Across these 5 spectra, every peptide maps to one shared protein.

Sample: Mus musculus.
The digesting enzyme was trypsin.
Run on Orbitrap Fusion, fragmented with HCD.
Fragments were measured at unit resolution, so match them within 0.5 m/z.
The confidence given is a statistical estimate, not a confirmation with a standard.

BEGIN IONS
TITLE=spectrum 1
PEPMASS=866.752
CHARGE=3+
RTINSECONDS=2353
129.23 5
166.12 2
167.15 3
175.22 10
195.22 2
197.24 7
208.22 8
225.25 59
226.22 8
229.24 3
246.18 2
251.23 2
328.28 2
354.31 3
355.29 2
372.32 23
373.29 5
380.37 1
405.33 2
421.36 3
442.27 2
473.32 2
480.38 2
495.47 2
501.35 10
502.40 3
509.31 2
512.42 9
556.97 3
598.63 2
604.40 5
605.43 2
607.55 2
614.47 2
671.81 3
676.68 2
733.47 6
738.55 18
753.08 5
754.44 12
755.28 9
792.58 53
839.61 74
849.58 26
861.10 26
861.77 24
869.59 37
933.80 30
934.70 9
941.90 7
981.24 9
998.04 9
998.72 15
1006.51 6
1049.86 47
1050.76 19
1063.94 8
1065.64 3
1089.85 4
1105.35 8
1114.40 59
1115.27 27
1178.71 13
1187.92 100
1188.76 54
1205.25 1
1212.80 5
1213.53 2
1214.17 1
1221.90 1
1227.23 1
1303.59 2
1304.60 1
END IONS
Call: SHFECEKETPQSLAFTRGEVFR, almost certain, 99%
Labelled peaks:
- 1187.92: y20^2
- 225.25: b2
- 1114.40: y19^2
- 1049.86: y18^2
- 869.59: y15^2
- 933.80: y16^2
- 372.32: b3
- 1178.71: y10-NH3 or y20-H2O^2
- 754.44: y13^2
- 501.35: b4
- 175.22: y1
- 998.04: y17^2
- 1105.35: y19-H2O^2
- 197.24: a2
- 733.47: b6
- 373.29: b3 13C
- 604.40: b5
- 1212.80: b21^2
- 1089.85: b19^2
- 1065.64: y9-NH3
- 502.40: b4 13C
- 421.36: y3
- 354.31: b3-H2O
- 473.32: a4
- 598.63: y10^2
- 607.55: y5
- 605.43: b5 13C
- 251.23: b4^2

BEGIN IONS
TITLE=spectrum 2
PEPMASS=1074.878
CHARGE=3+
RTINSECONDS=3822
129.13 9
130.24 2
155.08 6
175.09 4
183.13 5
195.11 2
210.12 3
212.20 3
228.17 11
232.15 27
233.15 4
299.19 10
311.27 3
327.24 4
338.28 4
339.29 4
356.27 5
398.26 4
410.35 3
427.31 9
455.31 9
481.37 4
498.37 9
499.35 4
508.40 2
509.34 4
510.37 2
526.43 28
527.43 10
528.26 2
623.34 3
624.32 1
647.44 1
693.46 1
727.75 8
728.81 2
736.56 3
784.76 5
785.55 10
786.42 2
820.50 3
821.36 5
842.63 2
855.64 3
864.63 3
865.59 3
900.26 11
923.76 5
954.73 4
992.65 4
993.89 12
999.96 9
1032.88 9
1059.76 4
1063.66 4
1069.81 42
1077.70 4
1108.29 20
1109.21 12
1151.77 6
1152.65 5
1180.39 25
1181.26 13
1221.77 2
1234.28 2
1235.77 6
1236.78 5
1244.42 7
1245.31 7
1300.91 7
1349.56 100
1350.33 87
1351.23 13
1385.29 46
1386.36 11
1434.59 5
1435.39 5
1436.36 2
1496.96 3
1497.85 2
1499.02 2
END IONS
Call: KVQVAPLQGSPPLSHDDRGFEVIEEFDGR, almost certain, 99%
Labelled peaks:
- 1349.56: y24^2
- 526.43: b5
- 232.15: y2
- 1180.39: y21^2
- 1108.29: y19^2
- 900.26: y24^3
- 228.17: b2
- 527.43: b5 13C
- 455.31: b4
- 427.31: a4
- 498.37: a5
- 727.75: y12^2
- 1244.42: y22^2
- 1151.77: y20^2
- 356.27: b3
- 509.34: b5-NH3
- 1059.76: y18^2
- 1077.70: a11
- 339.29: b3-NH3
- 175.09: y1
- 338.28: b3-H2O
- 864.63: b8
- 736.56: b7
- 210.12: b2-H2O
- 842.63: y14^2
- 510.37: b5-NH3 13C

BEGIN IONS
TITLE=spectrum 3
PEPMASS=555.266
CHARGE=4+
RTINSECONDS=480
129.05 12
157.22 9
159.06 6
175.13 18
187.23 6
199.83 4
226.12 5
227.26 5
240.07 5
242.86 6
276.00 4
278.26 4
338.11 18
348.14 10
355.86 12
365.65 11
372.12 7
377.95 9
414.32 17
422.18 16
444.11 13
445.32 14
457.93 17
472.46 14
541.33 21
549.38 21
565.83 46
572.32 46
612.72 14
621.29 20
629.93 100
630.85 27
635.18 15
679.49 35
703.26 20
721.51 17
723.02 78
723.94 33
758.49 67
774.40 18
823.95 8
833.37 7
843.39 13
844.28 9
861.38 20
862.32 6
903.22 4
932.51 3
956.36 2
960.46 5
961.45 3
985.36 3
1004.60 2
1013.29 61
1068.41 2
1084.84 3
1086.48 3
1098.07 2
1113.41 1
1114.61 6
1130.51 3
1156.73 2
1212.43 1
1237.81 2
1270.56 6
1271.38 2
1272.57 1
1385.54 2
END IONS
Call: SRAEQMASVQNAQRENAGDR, almost certain, 99%
Labelled peaks:
- 629.93: y11^2
- 723.02: y13^2
- 758.49: y14^2
- 572.32: b5
- 565.83: y10^2
- 679.49: y12^2
- 861.38: b8
- 703.26: b6
- 621.29: y11-NH3^2 or y11-H2O^2
- 175.13: y1
- 774.40: b7
- 444.11: b4
- 843.39: b8-H2O
- 823.95: y15^2
- 833.37: a8
- 862.32: b8 13C
- 960.46: b9
- 226.12: b2-H2O
- 932.51: a9
- 961.45: b9 13C
- 1130.51: y10

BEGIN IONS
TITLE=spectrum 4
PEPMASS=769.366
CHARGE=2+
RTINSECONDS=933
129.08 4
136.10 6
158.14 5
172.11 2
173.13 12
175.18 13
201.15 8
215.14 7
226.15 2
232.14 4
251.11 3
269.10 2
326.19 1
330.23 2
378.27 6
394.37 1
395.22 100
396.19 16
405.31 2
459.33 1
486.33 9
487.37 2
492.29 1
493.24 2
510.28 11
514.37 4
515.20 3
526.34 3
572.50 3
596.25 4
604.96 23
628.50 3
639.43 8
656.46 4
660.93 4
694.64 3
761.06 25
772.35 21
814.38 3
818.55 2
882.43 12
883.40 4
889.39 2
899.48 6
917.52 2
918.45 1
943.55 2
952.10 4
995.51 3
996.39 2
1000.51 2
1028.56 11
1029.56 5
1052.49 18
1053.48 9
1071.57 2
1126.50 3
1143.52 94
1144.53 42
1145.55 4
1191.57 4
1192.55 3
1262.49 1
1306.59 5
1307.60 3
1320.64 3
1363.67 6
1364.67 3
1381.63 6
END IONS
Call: SLERGLDQEDYGR, almost certain, 99%
Labelled peaks:
- 395.22: y3
- 1143.52: b10
- 1144.53: b10 13C
- 604.96: y10^2
- 1052.49: y9
- 396.19: y3 13C
- 175.18: y1
- 882.43: y7
- 173.13: a2
- 510.28: y4
- 1028.56: b9
- 1053.48: y9 13C
- 486.33: b4
- 201.15: b2
- 215.14: y2-NH3
- 1363.67: b12
- 378.27: y3-NH3
- 899.48: b8
- 136.10: imm Y
- 158.14: y1-NH3
- 1029.56: b9 13C
- 1306.59: b11
- 1191.57: y10-NH3
- 883.40: y7 13C
- 232.14: y2
- 656.46: b6
- 1364.67: b12 13C
- 1320.64: y11-NH3
- 1307.60: b11 13C
- 995.51: y8
- 628.50: a6
- 1126.50: b10-NH3
- 526.34: b5-NH3
- 1192.55: y10-NH3 13C
- 487.37: b4 13C
- 330.23: b3
- 1000.51: a9
- 493.24: y4-NH3
- 996.39: y8 13C
- 492.29: y4-H2O

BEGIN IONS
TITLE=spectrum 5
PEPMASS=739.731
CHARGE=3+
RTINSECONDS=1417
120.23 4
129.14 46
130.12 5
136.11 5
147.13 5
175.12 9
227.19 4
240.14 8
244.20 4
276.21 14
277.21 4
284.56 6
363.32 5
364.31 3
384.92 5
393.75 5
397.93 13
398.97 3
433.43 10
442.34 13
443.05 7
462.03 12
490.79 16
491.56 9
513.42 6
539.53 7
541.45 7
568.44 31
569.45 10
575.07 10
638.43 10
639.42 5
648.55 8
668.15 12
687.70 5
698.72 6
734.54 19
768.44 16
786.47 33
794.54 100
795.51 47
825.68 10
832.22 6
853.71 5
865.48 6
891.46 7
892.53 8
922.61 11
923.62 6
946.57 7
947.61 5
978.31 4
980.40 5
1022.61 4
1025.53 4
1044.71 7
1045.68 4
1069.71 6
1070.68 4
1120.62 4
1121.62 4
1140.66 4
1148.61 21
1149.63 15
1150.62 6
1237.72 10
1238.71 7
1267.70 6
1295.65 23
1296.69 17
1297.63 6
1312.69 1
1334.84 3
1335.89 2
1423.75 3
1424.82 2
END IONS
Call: DQLRDASPPPAFKPEPPKAR, almost certain, 99%
Labelled peaks:
- 794.54: y7
- 786.47: b7
- 568.44: y5
- 1295.65: b12
- 1148.61: b11
- 1296.69: b12 13C
- 490.79: b9^2
- 768.44: b7-H2O
- 1149.63: b11 13C
- 397.93: y7^2
- 442.34: b8^2
- 462.03: y8^2
- 668.15: y12^2
- 922.61: y8
- 569.45: y5 13C
- 1237.72: y11
- 825.68: b15^2
- 433.43: b8-H2O^2
- 575.07: b11^2
- 175.12: y1
- 648.55: b12^2
- 1238.71: y11 13C
- 539.53: b10^2
- 513.42: b4
- 1069.71: y9
- 923.62: y8 13C
- 980.40: b9
- 393.75: b7^2
- 120.23: imm F
- 244.20: b2
- 1140.66: y10
- 1070.68: y9 13C
- 1423.75: b13
- 1334.84: y12
- 1424.82: b13 13C
- 1335.89: y12 13C

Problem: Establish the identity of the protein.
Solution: Tight junction protein 2 (Tjp2, Q9Z0U1).

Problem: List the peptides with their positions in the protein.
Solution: KVQVAPLQGSPPLSHDDRGFEVIEEFDGR (98-126), SLERGLDQEDYGR (173-185), SHFECEKETPQSLAFTRGEVFR (591-612), SRAEQMASVQNAQRENAGDR (643-662), DQLRDASPPPAFKPEPPKAR (962-981).

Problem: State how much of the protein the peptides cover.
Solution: A total of 104 of 1167 residues (9%).